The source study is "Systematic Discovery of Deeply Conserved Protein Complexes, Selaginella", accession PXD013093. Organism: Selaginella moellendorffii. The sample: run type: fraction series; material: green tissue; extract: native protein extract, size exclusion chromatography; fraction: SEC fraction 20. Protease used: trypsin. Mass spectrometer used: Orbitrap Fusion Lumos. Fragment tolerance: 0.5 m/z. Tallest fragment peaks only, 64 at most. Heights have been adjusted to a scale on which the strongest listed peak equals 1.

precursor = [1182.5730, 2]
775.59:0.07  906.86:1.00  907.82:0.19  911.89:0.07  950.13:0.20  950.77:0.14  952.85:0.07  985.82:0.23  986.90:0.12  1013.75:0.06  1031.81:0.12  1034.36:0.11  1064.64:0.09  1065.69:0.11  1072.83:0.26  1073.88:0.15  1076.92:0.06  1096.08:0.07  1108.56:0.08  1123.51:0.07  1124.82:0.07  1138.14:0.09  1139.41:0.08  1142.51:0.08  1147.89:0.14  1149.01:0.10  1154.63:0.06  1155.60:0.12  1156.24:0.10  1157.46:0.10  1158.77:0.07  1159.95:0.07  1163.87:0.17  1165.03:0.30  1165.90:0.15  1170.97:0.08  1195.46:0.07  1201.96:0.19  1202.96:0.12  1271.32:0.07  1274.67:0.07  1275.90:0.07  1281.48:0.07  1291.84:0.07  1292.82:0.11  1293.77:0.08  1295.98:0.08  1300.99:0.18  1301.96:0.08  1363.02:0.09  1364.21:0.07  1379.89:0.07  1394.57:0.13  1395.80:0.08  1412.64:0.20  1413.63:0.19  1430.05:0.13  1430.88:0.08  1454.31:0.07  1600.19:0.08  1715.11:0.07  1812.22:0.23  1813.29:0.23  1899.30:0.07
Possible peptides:
1. SSQYSPN[Deamidated]GLEVESPIFQDLPR [0.95]
Elemental formula: C104H158N26O37
Bond coverage: 12 of 20
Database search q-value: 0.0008
Neutral mass: 2363.131 Da
Assignments:
775.59  y6+
985.82  y8+
1072.83  y9+
1201.96  y10+
1300.99  y11+
1430.05  y12+
1600.19  y14+
1715.11  y15+
1812.22  y16+
906.86  y16++
1899.30  y17+
1031.81  y18++
1139.41  y20++
1064.64  b10+
1163.87  b11+
1292.82  b12+
1379.89  b13+
1274.67  b12-H2O+
986.90  y8+ isotope
1073.88  y9+ isotope
1202.96  y10+ isotope
1293.77  b12+ isotope
1301.96  y11+ isotope
1430.88  y12+ isotope
1813.29  y16+ isotope